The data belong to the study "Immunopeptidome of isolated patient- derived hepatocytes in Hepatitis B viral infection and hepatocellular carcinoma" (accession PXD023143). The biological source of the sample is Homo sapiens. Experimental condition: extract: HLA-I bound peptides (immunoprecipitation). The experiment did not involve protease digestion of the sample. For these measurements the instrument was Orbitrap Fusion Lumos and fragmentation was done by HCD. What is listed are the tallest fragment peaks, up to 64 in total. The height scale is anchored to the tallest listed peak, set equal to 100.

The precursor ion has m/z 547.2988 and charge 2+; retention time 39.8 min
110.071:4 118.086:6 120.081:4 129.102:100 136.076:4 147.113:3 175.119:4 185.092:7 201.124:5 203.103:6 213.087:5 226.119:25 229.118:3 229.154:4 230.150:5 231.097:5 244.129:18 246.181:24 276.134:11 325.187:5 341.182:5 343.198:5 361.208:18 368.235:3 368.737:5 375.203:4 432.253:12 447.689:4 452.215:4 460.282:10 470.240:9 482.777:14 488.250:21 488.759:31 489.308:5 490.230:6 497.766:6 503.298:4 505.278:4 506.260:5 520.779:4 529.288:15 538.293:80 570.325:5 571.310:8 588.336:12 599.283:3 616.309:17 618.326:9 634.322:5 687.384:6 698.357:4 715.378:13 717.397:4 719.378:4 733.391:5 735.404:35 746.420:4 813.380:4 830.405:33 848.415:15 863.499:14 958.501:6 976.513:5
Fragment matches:
118.09 y1
246.18 y2
361.21 y3
460.28 y4
588.34 y5
735.40 y6
863.50 y7
432.25 y7(2+)
482.78 y8(2+)
231.10 b2
506.26 b4
634.32 b5
733.39 b6
848.42 b7
976.51 b8
488.76 b8(2+)
229.15 y2-NH3
343.20 y3-H2O
570.33 y5-H2O
571.31 y5-NH3
717.40 y6-H2O
213.09 b2-H2O
341.18 b3-H2O
488.25 b4-H2O
616.31 b5-H2O
715.38 b6-H2O
830.41 b7-H2O
958.50 b8-H2O
203.10 a2
538.29 prec-H2O(2+)
230.15 int(TK)
244.13 int(DK)
276.13 int(FQ)
375.20 int(FQV)
490.23 int(FQVD)
503.30 int(KFQV)
505.28 int(TKFQ)
120.08 immonium F
First choice: ETKFQVDKV
P(correct): 99%
PTMs: none
Formula: C49H80N12O16
Precursor mass error: +1.4 ppm
Explained intensity: 66%
Cleavages seen: 8 of 8
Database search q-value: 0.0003
From protein: Guanine nucleotide-binding protein G(s) subunit alpha isoforms short (GNAS, P63092)
Residues: 209-217
Species: Homo sapiens
Order not shown by the fragments: none